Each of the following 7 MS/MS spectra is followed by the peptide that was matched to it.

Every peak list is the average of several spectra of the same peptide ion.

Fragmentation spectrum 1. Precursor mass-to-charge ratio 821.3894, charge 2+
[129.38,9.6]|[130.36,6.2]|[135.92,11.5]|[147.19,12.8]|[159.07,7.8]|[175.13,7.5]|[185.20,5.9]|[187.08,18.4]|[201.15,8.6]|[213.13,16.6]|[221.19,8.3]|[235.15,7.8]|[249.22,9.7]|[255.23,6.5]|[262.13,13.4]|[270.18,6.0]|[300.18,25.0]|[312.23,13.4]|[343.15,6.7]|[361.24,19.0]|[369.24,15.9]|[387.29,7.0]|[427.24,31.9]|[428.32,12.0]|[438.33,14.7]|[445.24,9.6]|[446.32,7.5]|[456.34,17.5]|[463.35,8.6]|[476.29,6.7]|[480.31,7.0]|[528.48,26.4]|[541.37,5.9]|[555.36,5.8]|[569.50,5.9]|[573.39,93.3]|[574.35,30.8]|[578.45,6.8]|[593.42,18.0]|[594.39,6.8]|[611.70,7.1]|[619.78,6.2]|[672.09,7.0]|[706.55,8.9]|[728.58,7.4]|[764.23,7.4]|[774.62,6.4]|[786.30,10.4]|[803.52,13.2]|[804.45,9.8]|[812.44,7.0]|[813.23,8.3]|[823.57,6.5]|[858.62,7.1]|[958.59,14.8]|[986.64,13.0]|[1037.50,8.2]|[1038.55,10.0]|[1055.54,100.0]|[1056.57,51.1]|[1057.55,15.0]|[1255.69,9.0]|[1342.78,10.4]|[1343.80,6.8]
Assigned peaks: {"y1": 147.19, "a2": 159.07, "b2": 187.08, "b3": 300.18, "b4-H2O": 369.24, "b4": 387.29, "y4-H2O": 445.24, "b5-H2O": 456.34, "y4": 463.35, "y9^2+": 528.48, "b6-H2O": 569.50, "y5": 578.45, "y12^2+": 672.09, "y6": 706.55, "y13^2+": 728.58, "y14^2+": 764.23, "b8-H2O": 803.52, "p-H2O^2+": 812.44, "y8": 958.59, "y9-H2O": 1037.50, "y9-NH3": 1038.55, "y9": 1055.54, "y9 13C": 1056.57, "y11": 1255.69, "y12": 1342.78, "y12 13C": 1343.80}
Match: DALSSLPHDQDQSTK (firm)
Chemical formula: C67H108N20O28; Monoisotopic mass: 1640.7642 Da

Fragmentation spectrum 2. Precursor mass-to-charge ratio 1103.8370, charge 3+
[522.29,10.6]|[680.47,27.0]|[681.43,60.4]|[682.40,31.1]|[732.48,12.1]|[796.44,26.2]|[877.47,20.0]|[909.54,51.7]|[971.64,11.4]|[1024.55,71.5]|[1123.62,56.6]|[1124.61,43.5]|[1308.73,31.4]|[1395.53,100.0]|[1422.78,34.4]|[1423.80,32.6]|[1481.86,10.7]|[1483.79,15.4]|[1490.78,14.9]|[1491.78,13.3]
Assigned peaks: {"y5": 681.43, "y5 13C": 682.40, "y6": 796.44, "b8-NH3": 877.47, "y7": 909.54, "y8": 1024.55, "y9": 1123.62, "y9 13C": 1124.61, "y24^2+": 1395.53, "y12": 1422.78, "y12 13C": 1423.80, "b13": 1490.78, "b13 13C": 1491.78}
Match: DSM[+15.9949]GNPLYDPNRNPSNVDALVDLDYLN[+0.9840]DR (good)
Chemical formula: C139H213N39O53S; Monoisotopic mass: 3308.4892 Da

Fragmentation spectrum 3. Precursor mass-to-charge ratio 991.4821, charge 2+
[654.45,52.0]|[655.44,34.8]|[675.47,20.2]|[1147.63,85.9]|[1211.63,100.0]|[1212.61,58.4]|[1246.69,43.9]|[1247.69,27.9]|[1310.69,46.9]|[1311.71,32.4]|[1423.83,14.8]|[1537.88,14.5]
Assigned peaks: {"b6-H2O": 654.45, "y6": 675.47, "y11": 1211.63, "y11 13C": 1212.61, "y12": 1310.69, "y12 13C": 1311.71, "y13": 1423.83, "y14": 1537.88}
Match: ELMANLVSM[+15.9949]QSSLSDVNK (good)
Chemical formula: C81H140N22O31S2; Monoisotopic mass: 1980.9496 Da

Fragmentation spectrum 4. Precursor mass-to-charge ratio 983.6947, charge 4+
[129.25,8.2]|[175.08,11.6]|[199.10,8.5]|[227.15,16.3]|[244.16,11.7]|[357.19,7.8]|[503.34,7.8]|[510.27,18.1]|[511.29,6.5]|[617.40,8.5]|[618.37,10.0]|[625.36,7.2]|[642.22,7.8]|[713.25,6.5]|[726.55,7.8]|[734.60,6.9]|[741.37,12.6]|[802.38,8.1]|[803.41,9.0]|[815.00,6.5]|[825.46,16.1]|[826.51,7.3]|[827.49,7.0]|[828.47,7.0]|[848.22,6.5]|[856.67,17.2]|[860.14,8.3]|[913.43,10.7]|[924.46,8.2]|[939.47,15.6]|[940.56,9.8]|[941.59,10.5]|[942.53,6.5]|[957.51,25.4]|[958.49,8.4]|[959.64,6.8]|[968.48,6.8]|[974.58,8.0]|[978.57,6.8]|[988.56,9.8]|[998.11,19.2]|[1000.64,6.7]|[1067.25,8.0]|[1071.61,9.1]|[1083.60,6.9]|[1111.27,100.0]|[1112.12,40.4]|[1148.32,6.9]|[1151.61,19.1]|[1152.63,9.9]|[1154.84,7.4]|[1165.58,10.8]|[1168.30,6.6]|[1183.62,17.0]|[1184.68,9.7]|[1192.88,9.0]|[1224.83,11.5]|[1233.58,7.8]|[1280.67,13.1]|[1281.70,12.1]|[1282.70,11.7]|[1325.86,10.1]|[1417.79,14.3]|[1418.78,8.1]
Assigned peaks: {"y1": 175.08, "b2-NH3": 227.15, "b2": 244.16, "b3": 357.19, "y4": 510.27, "y4 13C": 511.29, "y5": 625.36, "y17^3+": 741.37, "y12^2+": 802.38, "y7": 825.46, "y7 13C": 826.51, "b15^2+": 856.67, "y13^2+": 860.14, "y14^2+": 924.46, "b8-H2O": 939.47, "b8-H2O 13C": 940.56, "b8": 957.51, "b8 13C": 958.49, "y8": 988.56, "y15^2+": 998.11, "y17^2+": 1111.27, "y9": 1151.61, "y9 13C": 1152.63, "b10": 1183.62, "b10 13C": 1184.68, "y19^2+": 1224.83, "y10": 1280.67, "y10 13C": 1281.70, "y21^2+": 1325.86, "y11": 1417.79, "y11 13C": 1418.78}
Match: ENLISREDPEVSDNLPEFEDWHEYYSLDATYR (firm)
Chemical formula: C174H247N43O62; Monoisotopic mass: 3930.7497 Da

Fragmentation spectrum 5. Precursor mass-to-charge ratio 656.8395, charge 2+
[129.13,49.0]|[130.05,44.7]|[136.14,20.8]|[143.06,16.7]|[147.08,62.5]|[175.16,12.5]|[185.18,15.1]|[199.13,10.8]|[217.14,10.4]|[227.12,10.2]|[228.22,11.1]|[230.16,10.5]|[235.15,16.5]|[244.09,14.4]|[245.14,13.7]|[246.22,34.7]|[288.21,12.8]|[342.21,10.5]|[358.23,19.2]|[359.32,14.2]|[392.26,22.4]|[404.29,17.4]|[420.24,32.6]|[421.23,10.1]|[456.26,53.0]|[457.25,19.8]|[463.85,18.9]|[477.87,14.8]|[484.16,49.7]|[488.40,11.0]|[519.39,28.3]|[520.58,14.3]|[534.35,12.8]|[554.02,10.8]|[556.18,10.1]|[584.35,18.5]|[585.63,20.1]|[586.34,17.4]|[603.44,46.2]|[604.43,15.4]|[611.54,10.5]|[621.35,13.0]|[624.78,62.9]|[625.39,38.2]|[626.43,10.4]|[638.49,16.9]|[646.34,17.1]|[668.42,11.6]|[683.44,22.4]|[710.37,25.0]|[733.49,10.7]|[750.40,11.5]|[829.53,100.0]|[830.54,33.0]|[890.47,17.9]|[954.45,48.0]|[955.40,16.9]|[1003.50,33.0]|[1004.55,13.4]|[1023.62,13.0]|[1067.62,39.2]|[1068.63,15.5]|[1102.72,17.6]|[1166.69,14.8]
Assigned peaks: {"y1-H2O": 129.13, "b2": 143.06, "y1": 147.08, "y2-H2O": 228.22, "y2": 246.22, "y3": 359.32, "a5": 456.26, "b9^2+": 477.87, "b5": 484.16, "y4-H2O": 488.40, "y5": 603.44, "y5 13C": 604.43, "y11^2+": 621.35, "b7": 710.37, "y7": 829.53, "y7 13C": 830.54, "b9": 954.45, "b9 13C": 955.40, "y9": 1023.62, "b10": 1067.62, "b10 13C": 1068.63, "b11": 1166.69}
Match: AAM[+15.9949]GHPEPFLVK (firm)
Chemical formula: C60H93N15O16S; Monoisotopic mass: 1311.6645 Da

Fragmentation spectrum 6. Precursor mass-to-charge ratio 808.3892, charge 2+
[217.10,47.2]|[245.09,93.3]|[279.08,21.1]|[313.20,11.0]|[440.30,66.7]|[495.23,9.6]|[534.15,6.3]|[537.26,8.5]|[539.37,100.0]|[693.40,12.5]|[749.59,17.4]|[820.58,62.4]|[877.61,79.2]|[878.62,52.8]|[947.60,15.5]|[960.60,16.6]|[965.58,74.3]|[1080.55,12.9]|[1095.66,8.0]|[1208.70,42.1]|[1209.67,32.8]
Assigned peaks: {"a2": 217.10, "b2": 245.09, "y3": 440.30, "a4": 495.23, "y4": 539.37, "y7": 820.58, "y8": 877.61, "y8 13C": 878.62, "y9-NH3": 947.60, "y11": 1208.70, "y11 13C": 1209.67}
Match: DEYDESGPAIVHRK (good)
Chemical formula: C69H106N20O25; Monoisotopic mass: 1614.7638 Da

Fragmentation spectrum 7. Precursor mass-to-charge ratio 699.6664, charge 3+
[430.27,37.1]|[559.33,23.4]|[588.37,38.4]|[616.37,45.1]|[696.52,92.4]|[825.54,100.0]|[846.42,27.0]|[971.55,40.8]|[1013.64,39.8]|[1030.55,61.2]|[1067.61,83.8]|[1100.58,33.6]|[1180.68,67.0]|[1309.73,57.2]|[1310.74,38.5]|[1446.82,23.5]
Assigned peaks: {"y6": 696.52, "y7": 825.54, "y17^2+": 1013.64, "b9": 1030.55, "y9": 1067.61, "y10": 1180.68, "y11": 1309.73, "y11 13C": 1310.74, "y12": 1446.82}
Match: ATGEEYHELLEEFMTAVK (good)
Chemical formula: C93H141N21O32S; Monoisotopic mass: 2095.9772 Da

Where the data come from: Material from Zea mays was analysed. Fragmentation method: HCD. Low-resolution MS/MS; allow 0.5 m/z on fragment masses.